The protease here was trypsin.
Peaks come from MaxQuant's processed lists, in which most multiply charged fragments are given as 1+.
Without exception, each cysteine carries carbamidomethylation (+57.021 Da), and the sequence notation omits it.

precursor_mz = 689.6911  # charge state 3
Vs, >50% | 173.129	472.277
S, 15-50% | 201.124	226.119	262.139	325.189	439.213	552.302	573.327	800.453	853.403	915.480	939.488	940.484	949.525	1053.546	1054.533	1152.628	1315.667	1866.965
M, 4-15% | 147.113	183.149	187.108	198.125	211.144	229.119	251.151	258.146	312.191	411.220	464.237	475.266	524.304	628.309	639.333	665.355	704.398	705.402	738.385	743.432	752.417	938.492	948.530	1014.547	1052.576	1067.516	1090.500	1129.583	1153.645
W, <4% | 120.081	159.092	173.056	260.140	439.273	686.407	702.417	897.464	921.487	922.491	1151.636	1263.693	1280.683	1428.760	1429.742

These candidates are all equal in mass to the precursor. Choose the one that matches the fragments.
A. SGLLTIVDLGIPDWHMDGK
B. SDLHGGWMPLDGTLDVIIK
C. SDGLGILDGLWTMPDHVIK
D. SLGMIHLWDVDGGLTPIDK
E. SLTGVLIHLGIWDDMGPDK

(D)
Matched b and y ions: 3 for A, 1 for B, 2 for C, 18 for D and 4 for E.

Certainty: high, 99%
Explained peaks: {"173.129": "a2", "472.277": "y4", "915.480": "y9", "800.453": "y8", "201.124": "b2", "1866.965": "y17", "573.327": "y5", "1315.667": "y12", "262.139": "y2", "439.213": "int. GMIH", "183.149": "int. PI-CO", "938.492": "b8", "251.151": "int. IH", "1129.583": "y11", "752.417": "b7", "258.146": "b3", "211.144": "int. PI", "639.333": "b6", "743.432": "y7", "1014.547": "y10", "147.113": "y1", "229.119": "int. ID", "312.191": "int. LTP", "159.092": "Imm-W", "686.407": "y6", "1428.760": "y13", "897.464": "y9-H2O", "173.056": "int. DG"}